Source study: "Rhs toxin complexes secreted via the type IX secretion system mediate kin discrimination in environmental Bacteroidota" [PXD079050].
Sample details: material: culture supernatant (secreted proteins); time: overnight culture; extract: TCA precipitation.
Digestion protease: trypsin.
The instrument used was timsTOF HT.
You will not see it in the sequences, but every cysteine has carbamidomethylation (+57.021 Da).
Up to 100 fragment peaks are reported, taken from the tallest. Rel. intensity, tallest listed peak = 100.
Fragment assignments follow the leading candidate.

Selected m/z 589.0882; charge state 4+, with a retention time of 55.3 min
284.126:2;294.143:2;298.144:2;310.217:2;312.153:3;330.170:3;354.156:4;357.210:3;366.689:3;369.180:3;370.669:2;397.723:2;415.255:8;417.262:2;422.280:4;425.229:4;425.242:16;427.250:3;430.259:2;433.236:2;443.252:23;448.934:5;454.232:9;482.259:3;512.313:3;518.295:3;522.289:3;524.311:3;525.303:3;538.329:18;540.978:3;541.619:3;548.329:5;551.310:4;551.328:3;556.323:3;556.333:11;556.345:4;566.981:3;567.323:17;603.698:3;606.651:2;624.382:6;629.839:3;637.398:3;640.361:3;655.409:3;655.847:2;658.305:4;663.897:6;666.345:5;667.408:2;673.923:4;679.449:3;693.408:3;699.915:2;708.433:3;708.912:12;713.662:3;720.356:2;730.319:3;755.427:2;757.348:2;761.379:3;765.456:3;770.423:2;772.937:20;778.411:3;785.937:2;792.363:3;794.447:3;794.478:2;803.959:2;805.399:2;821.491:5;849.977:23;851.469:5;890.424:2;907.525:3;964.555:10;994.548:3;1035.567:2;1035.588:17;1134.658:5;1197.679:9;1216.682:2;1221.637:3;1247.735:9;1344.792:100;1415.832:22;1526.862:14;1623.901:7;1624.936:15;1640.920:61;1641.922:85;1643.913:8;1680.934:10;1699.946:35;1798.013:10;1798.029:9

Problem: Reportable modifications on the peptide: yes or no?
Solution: None.

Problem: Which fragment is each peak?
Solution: {"y12": 1344.792, "y15": 1641.922, "y16²⁺": 849.977, "b4": 443.252, "y13": 1415.832, "y14²⁺": 772.937, "b5-H2O": 538.329, "y9": 1035.588, "b4-H2O": 425.242, "y14-H2O": 1526.862, "b5": 556.333, "y17": 1798.013, "y8": 964.555, "y16-H2O": 1680.934, "y11": 1247.735, "a4": 415.255, "y15-H2O": 1623.901, "y12-H2O²⁺": 663.897, "y11²⁺": 624.382, "y10": 1134.658, "y12³⁺": 448.934, "y5": 666.345, "y3": 422.280, "y4": 551.310, "b6-H2O": 637.398, "y7": 907.525, "y6": 794.447, "b6": 655.409, "y16³⁺": 566.981, "y9²⁺": 518.295, "int. GPE": 284.126, "y6²⁺": 397.723, "y13-NH3²⁺": 699.915}

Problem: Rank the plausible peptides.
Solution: IDLTIVGPEAPLVAGLKDEFKK, probability 99%

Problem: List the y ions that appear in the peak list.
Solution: y3, y4, y5, y6, y7, y8, y9, y10, y11, y12, y13, y14, y15, y16 and y17.

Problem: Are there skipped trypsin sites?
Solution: 2, located after K17 and K21.